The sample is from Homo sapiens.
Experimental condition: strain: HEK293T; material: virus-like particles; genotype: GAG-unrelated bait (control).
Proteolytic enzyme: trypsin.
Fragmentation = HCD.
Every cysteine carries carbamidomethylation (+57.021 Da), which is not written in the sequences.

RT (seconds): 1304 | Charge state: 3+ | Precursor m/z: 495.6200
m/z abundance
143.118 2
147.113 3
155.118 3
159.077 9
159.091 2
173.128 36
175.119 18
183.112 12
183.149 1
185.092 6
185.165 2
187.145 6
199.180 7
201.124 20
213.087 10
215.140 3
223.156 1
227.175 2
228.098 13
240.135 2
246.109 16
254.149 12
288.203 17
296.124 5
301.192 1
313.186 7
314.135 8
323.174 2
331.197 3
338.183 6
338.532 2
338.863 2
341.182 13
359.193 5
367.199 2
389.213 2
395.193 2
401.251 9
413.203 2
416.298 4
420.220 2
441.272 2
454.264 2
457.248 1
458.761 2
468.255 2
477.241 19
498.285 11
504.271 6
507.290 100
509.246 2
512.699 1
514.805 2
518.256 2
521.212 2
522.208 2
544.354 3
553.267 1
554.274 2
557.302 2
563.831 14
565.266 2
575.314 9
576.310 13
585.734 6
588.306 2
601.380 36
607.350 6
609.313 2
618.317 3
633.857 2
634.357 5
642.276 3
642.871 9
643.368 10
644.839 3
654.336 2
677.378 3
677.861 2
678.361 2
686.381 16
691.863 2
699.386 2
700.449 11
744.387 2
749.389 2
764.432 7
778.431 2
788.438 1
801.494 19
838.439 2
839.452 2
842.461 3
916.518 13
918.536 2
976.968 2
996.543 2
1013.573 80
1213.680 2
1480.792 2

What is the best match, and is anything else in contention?
1) LSASLPDTVGQLKR, probability 99%

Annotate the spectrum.
y1 +R = 175.119 | y3 +LK = 416.298 | y4 +Q = 544.354 | y5 +G = 601.380 | y5 2+ = 301.192 | y6 +V = 700.449 | y7 +T = 801.494 | y7 2+ = 401.251 | y8 +D = 916.518 | y8 2+ = 458.761 | y9 +P = 1013.573 | y9 2+ = 507.290 | y10 2+ +L = 563.831 | y11 +S = 1213.680 | y11 2+ = 607.350 | y12 2+ +A = 642.871 | y13 2+ +S = 686.381 | b2 +LS = 201.124 | b4 +AS = 359.193 | y9-NH3 = 996.543 | y9-H2O 2+ = 498.285 | y12-H2O 2+ = 633.857 | y12-NH3 2+ = 634.357 | y13-H2O 2+ = 677.378 | y13-NH3 2+ = 677.861 | b2-H2O = 183.112 | b3-H2O = 254.149 | b4-H2O = 341.182 | b5-H2O = 454.264 | a2 = 173.128 | a4 = 331.197 | int. SA = 159.077 | int. PD-CO = 185.092 | int. PD = 213.087 | int. SAS-H2O = 228.098 | int. SAS = 246.109 | int. PDT-H2O = 296.124 | int. PDT = 314.135 | int. SLPD = 413.203 | y12 2+ isotope = 643.368 | y13-NH3 2+ isotope = 678.361

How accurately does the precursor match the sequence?
Since the calculated m/z is 495.6192, the error works out to +1.6 ppm.

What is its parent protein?
Ubiquitin domain-containing protein 1 (UBTD1, Q9HAC8), residues 163 to 176.

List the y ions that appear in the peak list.
y1, y3, y4, y5, y6, y7, y8, y9, y10, y11, y12 and y13.

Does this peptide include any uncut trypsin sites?
missed=1; after K13.